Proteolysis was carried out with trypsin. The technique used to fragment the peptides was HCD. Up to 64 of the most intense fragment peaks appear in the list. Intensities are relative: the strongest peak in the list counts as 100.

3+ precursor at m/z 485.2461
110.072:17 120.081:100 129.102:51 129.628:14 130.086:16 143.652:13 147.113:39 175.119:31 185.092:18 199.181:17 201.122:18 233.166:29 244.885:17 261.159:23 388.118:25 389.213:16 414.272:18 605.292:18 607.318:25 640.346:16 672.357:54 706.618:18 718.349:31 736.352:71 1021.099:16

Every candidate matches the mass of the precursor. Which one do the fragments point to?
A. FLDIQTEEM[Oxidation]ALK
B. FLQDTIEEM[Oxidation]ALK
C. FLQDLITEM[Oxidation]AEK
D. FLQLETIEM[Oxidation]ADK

B, FLQDTIEEM[Oxidation]ALK.

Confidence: secure, 99%
Labelled peaks:
y1+	147.11
y5+	607.32
y6+	736.35
b2+	261.16
b3+	389.21
b5+	605.29
y1-H2O+	129.10
y1-NH3+	130.09
y4-CH4SO+	414.27
y6-CH4SO+	672.36
y6-H2O+	718.35
a2+	233.17
Imm-F	120.08